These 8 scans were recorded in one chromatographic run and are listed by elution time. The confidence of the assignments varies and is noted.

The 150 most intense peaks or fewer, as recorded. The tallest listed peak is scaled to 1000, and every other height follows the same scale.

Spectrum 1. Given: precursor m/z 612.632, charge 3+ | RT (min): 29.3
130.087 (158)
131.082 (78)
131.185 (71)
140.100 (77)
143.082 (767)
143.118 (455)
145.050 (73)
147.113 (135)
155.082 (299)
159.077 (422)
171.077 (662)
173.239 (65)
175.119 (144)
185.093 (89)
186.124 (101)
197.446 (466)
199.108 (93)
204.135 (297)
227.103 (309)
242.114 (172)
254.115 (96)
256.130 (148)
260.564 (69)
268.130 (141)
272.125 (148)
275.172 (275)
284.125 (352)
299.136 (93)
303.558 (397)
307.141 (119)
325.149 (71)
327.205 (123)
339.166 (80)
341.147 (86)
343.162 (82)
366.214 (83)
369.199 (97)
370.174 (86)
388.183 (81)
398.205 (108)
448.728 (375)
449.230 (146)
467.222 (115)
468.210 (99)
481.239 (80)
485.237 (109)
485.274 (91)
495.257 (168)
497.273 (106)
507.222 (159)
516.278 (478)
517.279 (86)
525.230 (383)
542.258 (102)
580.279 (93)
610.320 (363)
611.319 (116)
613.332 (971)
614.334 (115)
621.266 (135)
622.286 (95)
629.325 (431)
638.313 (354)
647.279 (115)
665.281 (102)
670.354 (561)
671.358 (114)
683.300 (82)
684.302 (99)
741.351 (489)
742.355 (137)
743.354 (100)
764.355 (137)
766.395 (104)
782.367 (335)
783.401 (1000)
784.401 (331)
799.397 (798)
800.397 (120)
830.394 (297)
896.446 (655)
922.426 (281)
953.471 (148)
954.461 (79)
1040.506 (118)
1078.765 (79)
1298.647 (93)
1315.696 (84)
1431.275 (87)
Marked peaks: 147.113 (y1+); 204.135 (y2+); 275.172 (y3+); 516.278 (y6+); 629.325 (y7+); 799.397 (y9+); 896.446 (y10+); 448.728 (y10++); 953.471 (y11+); 1040.506 (y12+); 159.077 (b2+); 272.125 (b3+); 683.300 (b8+); 130.087 (y1-NH3+); 186.124 (y2-H2O+); 782.367 (y9-NH3+); 254.115 (b3-H2O+); 922.426 (b11-H2O+); 131.082 (a2+); 242.114 (int GPS); 268.130 (int P[Oxidation]GP); 284.125 (int GP[Oxidation]P[Oxidation]); 299.136 (int GPSG); 325.149 (int GPP[Oxidation]G); 341.147 (int GP[Oxidation]P[Oxidation]G); 370.174 (int P[Oxidation]GAAG); 468.210 (int P[Oxidation]P[Oxidation]GPS); 525.230 (int P[Oxidation]P[Oxidation]GPSG); 449.230 (y10++ isotope); 517.279 (y6+ isotope); 800.397 (y9+ isotope)
Best candidate: TGP[Oxidation]P[Oxidation]GPSGISGPP[Oxidation]GP[Oxidation]P[Oxidation]GAAGK
Confidence: long shot
Other contenders: TGPP[Oxidation]GP[Oxidation]SGISGPP[Oxidation]GP[Oxidation]P[Oxidation]GAAGK - long shot; TGP[Oxidation]P[Oxidation]GPSGISGP[Oxidation]P[Oxidation]GPP[Oxidation]GAAGK - long shot; TGPP[Oxidation]GP[Oxidation]SGISGP[Oxidation]P[Oxidation]GPP[Oxidation]GAAGK - long shot

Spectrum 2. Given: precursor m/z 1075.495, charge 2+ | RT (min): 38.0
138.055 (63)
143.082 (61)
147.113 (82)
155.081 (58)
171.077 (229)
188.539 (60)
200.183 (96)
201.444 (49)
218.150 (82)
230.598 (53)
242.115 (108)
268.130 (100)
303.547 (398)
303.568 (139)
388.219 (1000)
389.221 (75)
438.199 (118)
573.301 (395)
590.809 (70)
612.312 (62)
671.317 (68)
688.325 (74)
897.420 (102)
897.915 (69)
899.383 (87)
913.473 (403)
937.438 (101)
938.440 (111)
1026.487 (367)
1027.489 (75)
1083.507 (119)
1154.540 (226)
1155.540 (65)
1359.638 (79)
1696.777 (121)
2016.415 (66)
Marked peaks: 147.113 (y1+); 218.150 (y2+); 388.219 (y4+); 573.301 (y6+); 688.325 (y7+); 1026.487 (y11+); 1083.507 (y12+); 1154.540 (y13+); 1696.777 (y19+); 897.420 (y20++); 143.082 (int P[Oxidation]G-CO); 155.081 (int GP); 171.077 (int P[Oxidation]G); 242.115 (int QP[Oxidation]); 268.130 (int P[Oxidation]GP); 438.199 (int P[Oxidation]GPP[Oxidation]G); 389.221 (y4+ isotope); 897.915 (y20++ isotope); 1027.489 (y11+ isotope); 1155.540 (y13+ isotope)
Best candidate: GEP[Oxidation]GPP[Oxidation]GPAGFAGPP[Oxidation]GADGQP[Oxidation]GAK
Confidence: long shot
Other contenders: -

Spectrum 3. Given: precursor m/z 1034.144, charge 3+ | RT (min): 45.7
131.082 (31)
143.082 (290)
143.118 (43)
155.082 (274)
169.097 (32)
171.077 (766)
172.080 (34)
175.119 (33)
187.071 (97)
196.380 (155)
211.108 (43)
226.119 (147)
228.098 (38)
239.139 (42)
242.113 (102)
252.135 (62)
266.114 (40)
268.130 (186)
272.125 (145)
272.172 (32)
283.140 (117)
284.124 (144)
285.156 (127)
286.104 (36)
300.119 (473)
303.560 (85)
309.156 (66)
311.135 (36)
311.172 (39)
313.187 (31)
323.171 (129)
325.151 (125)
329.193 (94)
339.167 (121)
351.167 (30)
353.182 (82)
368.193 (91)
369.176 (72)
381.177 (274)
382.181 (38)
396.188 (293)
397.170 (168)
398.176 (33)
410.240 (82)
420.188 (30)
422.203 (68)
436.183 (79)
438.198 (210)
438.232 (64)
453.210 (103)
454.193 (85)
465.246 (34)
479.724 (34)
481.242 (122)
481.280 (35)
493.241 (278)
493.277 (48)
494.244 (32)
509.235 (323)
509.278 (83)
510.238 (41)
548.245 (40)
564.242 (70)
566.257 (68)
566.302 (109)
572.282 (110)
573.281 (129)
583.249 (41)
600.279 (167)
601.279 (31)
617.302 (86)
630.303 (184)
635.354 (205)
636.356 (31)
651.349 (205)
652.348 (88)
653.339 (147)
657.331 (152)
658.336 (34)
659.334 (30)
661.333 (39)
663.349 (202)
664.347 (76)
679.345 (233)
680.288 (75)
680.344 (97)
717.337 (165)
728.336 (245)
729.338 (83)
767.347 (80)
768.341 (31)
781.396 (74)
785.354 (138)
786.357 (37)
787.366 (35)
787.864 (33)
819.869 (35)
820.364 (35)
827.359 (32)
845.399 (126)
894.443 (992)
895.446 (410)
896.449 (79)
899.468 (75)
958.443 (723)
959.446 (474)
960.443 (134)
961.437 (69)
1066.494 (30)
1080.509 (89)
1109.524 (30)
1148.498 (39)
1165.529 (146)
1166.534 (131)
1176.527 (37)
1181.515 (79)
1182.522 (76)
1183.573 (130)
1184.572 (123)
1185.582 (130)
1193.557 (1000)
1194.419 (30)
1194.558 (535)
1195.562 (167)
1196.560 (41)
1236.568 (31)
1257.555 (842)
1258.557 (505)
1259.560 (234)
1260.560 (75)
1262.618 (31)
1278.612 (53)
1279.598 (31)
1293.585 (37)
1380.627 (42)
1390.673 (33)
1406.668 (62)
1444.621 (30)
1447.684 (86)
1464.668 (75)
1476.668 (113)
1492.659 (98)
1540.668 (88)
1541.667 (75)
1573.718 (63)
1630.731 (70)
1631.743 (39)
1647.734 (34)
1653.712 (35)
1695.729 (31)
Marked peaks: 175.119 (y1+); 272.172 (y2+); 329.193 (y3+); 573.281 (y5+); 630.303 (y6+); 717.337 (y7+); 845.399 (y9+); 958.443 (y10+); 479.724 (y10++); 1257.555 (y13+); 1540.668 (y16+); 1380.627 (y29++); 438.232 (b5+); 679.345 (b8+); 1278.612 (b14+); 1406.668 (b15+); 566.302 (y6-CH4SO+); 653.339 (y7-CH4SO+); 781.396 (y9-CH4SO+); 894.443 (y10-CH4SO+); 1080.509 (y12-CH4SO+); 564.242 (y12-NH3++); 1193.557 (y13-CH4SO+); 1476.668 (y16-CH4SO+); 1573.718 (y17-CH4SO+); 323.171 (b4-H2O+); 661.333 (b8-H2O+); 143.118 (a2+); 410.240 (a5+); 651.349 (a8+); 242.113 (int P[Oxidation]GA); 252.135 (int GPP); 266.114 (int PGE-H2O); 268.130 (int P[Oxidation]GP); 283.140 (int GPQ); 284.124 (int PGE); 300.119 (int GEP[Oxidation]); 309.156 (int GPPG); 325.151 (int GPP[Oxidation]G); 339.167 (int PP[Oxidation]GA); 381.177 (int P[Oxidation]GPP[Oxidation]); 396.188 (int P[Oxidation]GPQ); 397.170 (int PGEP[Oxidation]); 438.198 (int P[Oxidation]GPP[Oxidation]G); 453.210 (int P[Oxidation]GPQG); 454.193 (int PGEP[Oxidation]G); 509.235 (int P[Oxidation]GPP[Oxidation]GA); 600.279 (int P[Oxidation]GPQGF); 382.181 (int P[Oxidation]GPP[Oxidation] isotope); 398.176 (int PGEP[Oxidation] isotope); 510.238 (int P[Oxidation]GPP[Oxidation]GA isotope); 601.279 (int P[Oxidation]GPQGF isotope); 652.348 (a8+ isotope); 680.344 (b8+ isotope); 895.446 (y10-CH4SO+ isotope); 896.449 (y10-CH4SO+ 2nd isotope); 959.446 (y10+ isotope); 960.443 (y10+ 2nd isotope); 1194.558 (y13-CH4SO+ isotope); 1195.562 (y13-CH4SO+ 2nd isotope); 1196.560 (y13-CH4SO+ 3rd isotope); 1258.557 (y13+ isotope); 1259.560 (y13+ 2nd isotope); 1260.560 (y13+ 3rd isotope); 1541.667 (y16+ isotope)
Best candidate: GLP[Oxidation]GPP[Oxidation]GAP[Oxidation]GPQGFQGPPGEP[Oxidation]GEP[Oxidation]GASGPM[Oxidation]GPR
Confidence: long shot
Other contenders: -

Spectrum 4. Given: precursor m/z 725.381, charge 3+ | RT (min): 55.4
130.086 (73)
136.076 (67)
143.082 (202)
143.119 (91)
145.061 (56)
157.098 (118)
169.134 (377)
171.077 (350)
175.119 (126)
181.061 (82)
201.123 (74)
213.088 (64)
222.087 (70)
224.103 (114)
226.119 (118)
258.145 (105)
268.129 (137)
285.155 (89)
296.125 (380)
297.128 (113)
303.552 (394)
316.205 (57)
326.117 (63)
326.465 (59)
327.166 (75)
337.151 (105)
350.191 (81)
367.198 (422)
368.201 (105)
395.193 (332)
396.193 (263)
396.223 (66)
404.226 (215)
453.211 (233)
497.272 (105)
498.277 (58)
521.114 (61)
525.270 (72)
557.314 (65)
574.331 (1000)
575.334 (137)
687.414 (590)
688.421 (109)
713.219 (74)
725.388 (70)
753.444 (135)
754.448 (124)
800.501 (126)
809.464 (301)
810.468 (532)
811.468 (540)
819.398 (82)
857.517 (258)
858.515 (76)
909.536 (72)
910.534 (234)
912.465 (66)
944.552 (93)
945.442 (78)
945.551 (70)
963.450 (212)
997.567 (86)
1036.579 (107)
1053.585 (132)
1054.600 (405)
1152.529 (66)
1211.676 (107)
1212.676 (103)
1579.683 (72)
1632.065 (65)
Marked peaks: nothing assigned
Best candidate: unassigned

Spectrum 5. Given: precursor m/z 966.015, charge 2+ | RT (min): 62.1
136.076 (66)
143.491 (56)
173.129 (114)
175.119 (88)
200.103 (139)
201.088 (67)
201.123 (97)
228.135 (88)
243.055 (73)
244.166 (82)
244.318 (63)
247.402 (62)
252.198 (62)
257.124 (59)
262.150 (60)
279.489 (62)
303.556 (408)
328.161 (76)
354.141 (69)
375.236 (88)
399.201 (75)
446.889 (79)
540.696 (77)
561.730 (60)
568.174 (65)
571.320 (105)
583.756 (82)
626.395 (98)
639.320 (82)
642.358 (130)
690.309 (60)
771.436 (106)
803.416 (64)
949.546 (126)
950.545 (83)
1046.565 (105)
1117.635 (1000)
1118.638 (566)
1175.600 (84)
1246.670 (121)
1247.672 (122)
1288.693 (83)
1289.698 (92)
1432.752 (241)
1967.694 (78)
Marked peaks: 175.119 (y1+); 626.395 (y6+); 949.546 (y9+); 1117.635 (y11+); 1246.670 (y12+); 1432.752 (y13+); 228.135 (b3+); 1175.600 (b12+); 200.103 (int AGA); 257.124 (int GAQ); 328.161 (int AGAQ); 950.545 (y9+ isotope); 1118.638 (y11+ isotope); 1247.672 (y12+ isotope)
Best candidate: VAGAQAWEPAPPELLGPAR at M+1
Confidence: very likely
Other contenders: -
Mods: none; Formula: C88H136N24O25; Stretches of unproven order: V1-G3, A4-A6, P9-A10, L14-A18

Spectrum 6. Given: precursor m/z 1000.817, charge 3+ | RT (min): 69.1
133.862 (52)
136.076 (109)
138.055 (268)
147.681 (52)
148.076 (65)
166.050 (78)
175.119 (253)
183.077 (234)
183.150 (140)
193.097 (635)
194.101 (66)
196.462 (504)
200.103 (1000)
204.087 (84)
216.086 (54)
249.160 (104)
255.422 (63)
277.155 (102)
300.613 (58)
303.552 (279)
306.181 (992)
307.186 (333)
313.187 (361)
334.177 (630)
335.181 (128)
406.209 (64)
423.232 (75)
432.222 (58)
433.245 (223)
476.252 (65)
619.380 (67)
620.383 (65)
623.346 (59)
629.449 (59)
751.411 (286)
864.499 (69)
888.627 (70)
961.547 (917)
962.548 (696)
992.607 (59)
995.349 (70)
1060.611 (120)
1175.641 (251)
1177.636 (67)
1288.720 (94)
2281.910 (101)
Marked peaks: 175.119 (y1+); 423.232 (y3+); 623.346 (y5+); 751.411 (y6+); 864.499 (y7+); 961.547 (y8+); 1060.611 (y9+); 1175.641 (y10+); 1288.720 (y11+); 200.103 (b2+); 313.187 (b3+); 476.252 (b4+); 406.209 (y3-NH3+); 183.077 (b2-NH3+); 249.160 (int LY-CO); 277.155 (int LY); 136.076 (imm(Y)); 962.548 (y8+ isotope)
Best candidate: AQLYIDC[Carbamidomethyl]EKM[Oxidation]EN[Deamidated]AELDVPIQSIFTR
Confidence: very likely
Other contenders: -
Mods: carbamidomethylation on C7, oxidation on M10 and deamidation on N12; Formula: C130H206N32O45S2; Stretches of unproven order: A1-Q2, I5-E14, S21-I22, F23-T24

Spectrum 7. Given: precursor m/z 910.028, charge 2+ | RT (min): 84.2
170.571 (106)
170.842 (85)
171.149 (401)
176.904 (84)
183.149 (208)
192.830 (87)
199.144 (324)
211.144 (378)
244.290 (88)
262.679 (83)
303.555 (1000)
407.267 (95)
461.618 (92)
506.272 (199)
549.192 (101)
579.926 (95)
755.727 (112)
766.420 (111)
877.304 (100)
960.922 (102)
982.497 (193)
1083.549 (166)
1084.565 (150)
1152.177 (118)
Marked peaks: 506.272 (y4+); 766.420 (y6+); 982.497 (y8+); 1083.549 (y9+); 199.144 (b2+); 171.149 (a2+)
Best candidate: VVLPLTITTDFIPSFR
Confidence: very likely
Other contenders: -
Mods: none; Formula: C87H139N19O23; Termini: one end was not made by the enzyme; Stretches of unproven order: L3-I7, T9-D10, F11-I12, P13-R16

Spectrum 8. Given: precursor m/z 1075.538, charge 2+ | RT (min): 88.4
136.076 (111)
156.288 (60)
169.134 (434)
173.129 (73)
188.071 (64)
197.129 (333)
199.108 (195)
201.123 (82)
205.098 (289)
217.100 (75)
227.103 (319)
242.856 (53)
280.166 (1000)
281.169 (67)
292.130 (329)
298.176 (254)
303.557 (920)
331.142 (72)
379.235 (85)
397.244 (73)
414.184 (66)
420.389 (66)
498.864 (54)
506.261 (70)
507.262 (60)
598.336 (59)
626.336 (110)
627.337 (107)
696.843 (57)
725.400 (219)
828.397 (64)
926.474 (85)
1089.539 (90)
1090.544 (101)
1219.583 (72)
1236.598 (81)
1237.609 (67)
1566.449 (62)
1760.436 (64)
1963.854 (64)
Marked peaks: 205.098 (y1+); 292.130 (y2+); 197.129 (b2+); 626.336 (b6+); 725.400 (b7+); 926.474 (b9+); 1089.539 (b10+); 1236.598 (b11+); 1219.583 (b11-NH3+); 169.134 (a2+); 598.336 (a6+); 280.166 (int PVT-H2O); 298.176 (int PVT); 331.142 (int GC[Carbamidomethyl]L); 397.244 (int PVTV); 414.184 (int PVGC[Carbamidomethyl]); 136.076 (imm(Y)); 281.169 (int PVT-H2O isotope); 1090.544 (b10+ isotope); 1237.609 (b11+ isotope)
Best candidate: VPVGC[Carbamidomethyl]LVSNYFPEPVTVSW
Confidence: very likely
Other contenders: -
Mods: carbamidomethylation on C5; Formula: C101H148N22O28S; Termini: one end was not made by the enzyme; Stretches of unproven order: V1-P2, V3-L6, S8-N9, P12-V17

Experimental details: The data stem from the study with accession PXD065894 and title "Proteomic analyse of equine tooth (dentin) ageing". Taxonomy: Equus caballus. The sample: material: dentin. Digestion: trypsin. These spectra were measured on Q Exactive HF.